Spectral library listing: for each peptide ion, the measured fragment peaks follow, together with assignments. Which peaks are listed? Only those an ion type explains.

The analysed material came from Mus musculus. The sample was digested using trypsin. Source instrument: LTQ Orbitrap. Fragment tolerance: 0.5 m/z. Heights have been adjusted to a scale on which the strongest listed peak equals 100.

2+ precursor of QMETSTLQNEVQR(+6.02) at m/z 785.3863
408.26|7.3 [y3]
537.38|5.8 [y4]
650.27|2.8 [a6]
651.22|20.6 [y5]
761.35|20.6 [y6-H2O]
776.33|100.0 [precursor-H2O^2]
892.34|15.0 [y7]
901.36|3.9 [b8-H2O]
993.53|12.1 [y8]
1080.45|9.0 [y9]
1181.33|11.7 [y10]
1182.48|2.9 [y10 13C]
1310.66|8.0 [y11]
1372.35|2.8 [b12-NH3]
1389.46|5.2 [b12]
Match probability: 0.99

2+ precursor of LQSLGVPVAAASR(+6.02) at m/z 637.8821
339.15|5.6 [y3]
424.26|6.0 [b4-H2O]
481.34|8.7 [y5]
499.22|9.1 [b5]
563.31|4.8 [y6-NH3]
580.20|15.5 [y6]
598.38|19.6 [b6]
628.90|55.3 [precursor-H2O^2]
677.30|100.0 [y7]
833.29|39.0 [y9]
946.46|10.5 [y10]
1033.47|52.6 [y11]
Match probability: 0.99

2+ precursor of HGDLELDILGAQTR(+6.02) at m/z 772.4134
310.16|17.3 [b3]
423.21|14.0 [b4]
481.24|20.3 [y4]
534.10|10.4 [b5-H2O]
538.26|79.3 [y5]
539.23|9.4 [y5 13C]
552.17|34.5 [b5]
633.20|10.5 [y6-H2O]
647.15|10.8 [b6-H2O]
651.26|69.3 [y6]
652.27|7.1 [y6 13C]
665.20|34.9 [b6]
746.22|7.6 [y7-H2O]
763.32|81.9 [precursor-H2O^2]
764.27|100.0 [y7]
765.40|8.1 [y7 13C]
879.34|62.9 [y8]
880.38|16.5 [y8 13C]
893.22|33.8 [b8]
992.32|72.0 [y9]
993.40|23.3 [y9 13C]
1006.28|54.6 [b9]
1007.27|19.1 [b9 13C]
1121.48|41.6 [y10]
1122.48|10.2 [y10 13C]
1134.41|13.7 [b11]
1234.52|56.3 [y11]
1235.61|9.1 [y11 13C]
1262.47|6.7 [b12]
1349.58|35.4 [y12]
1350.56|13.1 [y12 13C]
1406.53|37.7 [y13]
1407.54|13.3 [y13 13C]
Match probability: 0.99

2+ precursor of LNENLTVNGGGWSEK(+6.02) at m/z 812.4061
340.31|14.8 [b3-NH3]
369.20|19.8 [y3]
584.29|13.2 [b5]
726.40|22.7 [y7]
784.35|19.6 [b7]
803.04|45.7 [precursor-H2O^2]
822.35|12.5 [y8-H2O]
840.22|100.0 [y8]
841.33|24.1 [y8 13C]
938.55|24.8 [b9-NH3]
1040.52|50.4 [y10]
1153.54|33.8 [y11]
Match probability: 0.99

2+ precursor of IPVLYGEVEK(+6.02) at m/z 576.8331
211.24|5.2 [b2]
310.24|12.0 [b3]
395.38|2.7 [a4]
423.26|4.8 [b4]
510.24|5.2 [y4]
520.42|100.0 [y9^2]
567.38|30.8 [y5]
730.36|28.8 [y6]
731.34|8.1 [y6 13C]
843.29|32.3 [y7]
942.44|26.3 [y8]
943.35|10.9 [y8 13C]
1039.42|9.3 [y9]
Match probability: 0.99